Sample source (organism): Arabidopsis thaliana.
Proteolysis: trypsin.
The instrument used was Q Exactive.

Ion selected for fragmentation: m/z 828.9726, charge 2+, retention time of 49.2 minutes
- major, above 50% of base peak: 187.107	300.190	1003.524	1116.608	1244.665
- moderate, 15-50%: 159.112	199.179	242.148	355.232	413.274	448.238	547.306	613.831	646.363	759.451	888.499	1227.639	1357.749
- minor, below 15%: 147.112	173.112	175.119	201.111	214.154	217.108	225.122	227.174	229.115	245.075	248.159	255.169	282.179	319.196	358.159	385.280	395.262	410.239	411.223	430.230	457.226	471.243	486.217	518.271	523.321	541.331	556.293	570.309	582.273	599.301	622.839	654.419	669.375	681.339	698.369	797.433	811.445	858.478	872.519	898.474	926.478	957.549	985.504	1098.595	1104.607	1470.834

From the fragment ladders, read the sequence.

Precursor neutral mass is 1655.931 Da (m/z 828.9726, charge state 2+).

y series | from C-terminus | start H2O + H+ (19.018):
y1 147.112: +128.094 = K
y2 248.159: +101.047 = T
y3 319.196: +71.037 = A
y4 448.238: +129.042 = E
y5 547.306: +99.068 = V
y7 759.451: +212.145 = possibly L/I + V
y8 888.499: +129.048 = E
y9 1003.524: +115.025 = D
y10 1116.608: +113.084 = L/I
y11 1244.665: +128.057 = Q
y12 1357.749: +113.084 = L/I
y13 1470.834: +113.085 = L/I
Intact peptide (MH+) less the final y ion: 186.10 = possibly S + V

Start at 1.007 (a proton) and follow the b series from the N-terminus:
b2 187.107: +186.100 = possibly S + V
b3 300.190: +113.083 = L/I
b4 413.274: +113.084 = L/I
b5 541.331: +128.057 = Q
b6 654.419: +113.088 = L/I

Combined: (186.100 Da)LLQLDE(212.145 Da)VEATK. These steps give only the mass of each gap. Read L as L or I.

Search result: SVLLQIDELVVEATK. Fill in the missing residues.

186.100 = SV (calculated 186.100)
212.145 = LV (calculated 212.152)
Calculated mass 1655.935 Da; observed 1655.931 Da.

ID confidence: 99%
Fragment annotation:
y1	147.112
a2	159.112
b2	187.107
int. LL-CO	199.179
int. LQ-CO	214.154
int. LL	227.174
int. ID	229.115
int. LQ	242.148
int. DE	245.075
y2	248.159
b3-H2O	282.179
b3	300.190
y3	319.196
int. LLQ	355.232
int. IDE	358.159
a4	385.280
b4-H2O	395.262
b4	413.274
y4-H2O	430.230
y4	448.238
int. DELV	457.226
int. IDEL	471.243
int. QIDE	486.217
b5-H2O	523.321
b5	541.331
y5	547.306
y11-H2O^2	613.831
y11^2	622.839
b6	654.419
y7	759.451
y8	888.499
y9	1003.524
y10-H2O	1098.595
y10	1116.608
y11-NH3	1227.639
y11	1244.665
y12	1357.749
y13	1470.834